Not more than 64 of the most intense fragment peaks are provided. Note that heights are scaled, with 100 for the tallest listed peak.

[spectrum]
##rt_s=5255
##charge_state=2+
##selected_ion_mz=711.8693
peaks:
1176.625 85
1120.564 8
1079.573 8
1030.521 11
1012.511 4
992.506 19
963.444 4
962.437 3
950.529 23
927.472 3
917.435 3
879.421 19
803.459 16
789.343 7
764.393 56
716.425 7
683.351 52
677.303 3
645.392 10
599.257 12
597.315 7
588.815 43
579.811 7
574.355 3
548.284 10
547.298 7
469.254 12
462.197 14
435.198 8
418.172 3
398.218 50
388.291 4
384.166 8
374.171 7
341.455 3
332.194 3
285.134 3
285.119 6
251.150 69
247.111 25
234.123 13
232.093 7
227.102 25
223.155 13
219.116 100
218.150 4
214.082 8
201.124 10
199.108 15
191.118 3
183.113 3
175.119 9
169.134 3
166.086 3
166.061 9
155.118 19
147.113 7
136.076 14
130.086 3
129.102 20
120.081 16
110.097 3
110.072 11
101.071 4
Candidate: M[Oxidation]VPEFSAAADKLK
Estimated probability: 99%
Modified residues: oxidation on M1
Formula: C63H103N15O20S
Theoretical neutral mass: 1421.7225 Da
Matched intensity: 40%
Bonds covered: 9 of 12
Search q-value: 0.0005
Measured neutral mass: 1421.724 Da
Order not shown by the fragments: M1-V2, A9-D10, K11-L12
Explained peaks: 219.116 a2; 1176.625 y11; 588.815 y11++; 247.111 b2; 950.529 y9; 129.102 y1-H2O; 120.081 F immonium; 803.459 y8; 645.392 y6; 1079.573 y10; 579.811 y11-H2O++; 374.171 internal PEF; 147.113 y1; 716.425 y7; 388.291 y3; 183.113 b2-CH4SO; 574.355 y5; 130.086 y1-NH3

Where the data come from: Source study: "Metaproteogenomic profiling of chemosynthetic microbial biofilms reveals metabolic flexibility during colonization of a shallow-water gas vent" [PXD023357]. Sample details: organism: microbial mat metagenome (Epsilon- and Gammaproteobacteria); material: filamentous microbial biofilm; setting: shallow-water marine gas vent, about 3 m depth; extract: total protein, Laemmli buffer and urea, in-gel trypsin digest; method: label-free nanoLC-MS/MS, C18, Q Exactive HF, data-dependent acquisition. Digestion protease: trypsin.